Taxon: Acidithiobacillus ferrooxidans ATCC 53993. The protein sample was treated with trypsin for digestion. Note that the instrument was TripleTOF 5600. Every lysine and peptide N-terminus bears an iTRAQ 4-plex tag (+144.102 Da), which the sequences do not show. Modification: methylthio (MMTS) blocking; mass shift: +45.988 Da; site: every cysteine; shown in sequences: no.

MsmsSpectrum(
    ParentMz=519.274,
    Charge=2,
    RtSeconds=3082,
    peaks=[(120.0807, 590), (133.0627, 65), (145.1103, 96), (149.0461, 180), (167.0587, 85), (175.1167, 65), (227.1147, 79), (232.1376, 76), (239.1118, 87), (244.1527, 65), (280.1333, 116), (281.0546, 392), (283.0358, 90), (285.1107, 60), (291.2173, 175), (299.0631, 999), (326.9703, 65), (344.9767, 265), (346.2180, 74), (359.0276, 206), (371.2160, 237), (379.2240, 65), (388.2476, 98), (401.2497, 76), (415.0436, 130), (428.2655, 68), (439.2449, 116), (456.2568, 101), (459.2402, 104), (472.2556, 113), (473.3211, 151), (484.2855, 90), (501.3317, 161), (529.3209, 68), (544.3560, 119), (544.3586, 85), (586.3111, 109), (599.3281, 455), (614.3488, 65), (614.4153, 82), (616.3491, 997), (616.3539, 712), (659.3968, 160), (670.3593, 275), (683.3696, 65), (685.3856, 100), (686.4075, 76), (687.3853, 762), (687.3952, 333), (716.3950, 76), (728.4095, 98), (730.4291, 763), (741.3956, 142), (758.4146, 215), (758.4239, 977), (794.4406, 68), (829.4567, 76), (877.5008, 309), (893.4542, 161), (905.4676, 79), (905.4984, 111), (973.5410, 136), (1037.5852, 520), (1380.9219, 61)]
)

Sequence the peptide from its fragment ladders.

For the precursor at m/z 519.274 in charge state 2+, the neutral mass is 1036.533 Da.

b series (read from the N-terminus; start 1.007, a proton):
b1 232.1376: +231.1303 = S with the terminal +144.10
b2 388.2476: +156.1100 = R
b3 501.3317: +113.0841 = L/I
b4 616.3539: +115.0222 = D
b5 687.3952: +71.0413 = A
b6 758.4239: +71.0287 = A
b7 905.4984: +147.0745 = F
How far from the last b ion to MH+ minus water? 114.03 = a gap consistent with N, or G + G

Combined: SRLDAAF<gap 114.03>. These steps give only the mass of each gap. Mass does not tell L from I, so L stands for either.

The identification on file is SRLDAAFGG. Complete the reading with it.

GG weighs 114.043, for the gap of 114.03.
The peptide's calculated mass is 1036.542 Da.

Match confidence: firm
Peak labels: 758.4239 (b6) | 616.3539 (b4) | 120.0807 (F immonium) | 599.3281 (b4-NH3) | 687.3952 (b5) | 670.3593 (b5-NH3) | 371.2160 (b2-NH3) | 501.3317 (b3) | 659.3968 (a5) | 741.3956 (b6-NH3) | 280.1333 (y3) | 905.4984 (b7) | 456.2568 (int(RLDA)) | 388.2476 (b2) | 145.1103 (tag ion) | 232.1376 (b1) | 133.0627 (y2)